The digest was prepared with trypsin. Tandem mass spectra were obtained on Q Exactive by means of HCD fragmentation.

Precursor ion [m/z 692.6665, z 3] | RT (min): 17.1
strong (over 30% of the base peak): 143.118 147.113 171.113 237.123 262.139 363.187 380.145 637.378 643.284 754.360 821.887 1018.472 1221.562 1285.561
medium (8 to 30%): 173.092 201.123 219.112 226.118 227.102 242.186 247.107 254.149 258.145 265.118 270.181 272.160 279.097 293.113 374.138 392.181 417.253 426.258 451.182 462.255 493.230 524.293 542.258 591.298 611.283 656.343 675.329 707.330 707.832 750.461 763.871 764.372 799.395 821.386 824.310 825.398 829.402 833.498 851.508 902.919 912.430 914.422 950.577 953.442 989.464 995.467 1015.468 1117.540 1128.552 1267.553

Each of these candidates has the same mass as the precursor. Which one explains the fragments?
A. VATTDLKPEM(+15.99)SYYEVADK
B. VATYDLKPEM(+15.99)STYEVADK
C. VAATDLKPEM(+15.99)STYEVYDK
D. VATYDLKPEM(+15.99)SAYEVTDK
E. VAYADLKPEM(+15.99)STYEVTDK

D - VATYDLKPEM(+15.99)SAYEVTDK. The matched b and y ions number 6 for A, 13 for B, 4 for C, 17 for D and 10 for E.

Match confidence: confident, 99%
Interpreted peaks:
  147.113 y1+
  262.139 y2+
  363.187 y3+
  462.255 y4+
  591.298 y5+
  754.360 y6+
  825.398 y7+
  912.430 y8+
  1285.561 y11+
  643.284 y11++
  707.330 y12++
  763.871 y13++
  821.386 y14++
  902.919 y15++
  953.442 y16++
  171.113 b2+
  272.160 b3+
  173.092 y3-H2O++
  995.467 y9-CH4SO+
  1221.562 y11-CH4SO+
  1267.553 y11-H2O+
  611.283 y11-CH4SO++
  675.329 y12-CH4SO++
  254.149 b3-H2O+
  143.118 a2+
  201.123 internal VT
  227.102 internal PE
  237.123 internal TY-CO
  242.186 internal LK
  247.107 internal TY-H2O
  265.118 internal TY
  279.097 internal YD
  293.113 internal YE
  374.138 internal PEM(+15.99)
  380.145 internal TYD
  392.181 internal YDL
  451.182 internal ATYD
  493.230 internal TYDL
  707.832 y12++ iso1
  764.372 y13++ iso1
  821.887 y14++ iso1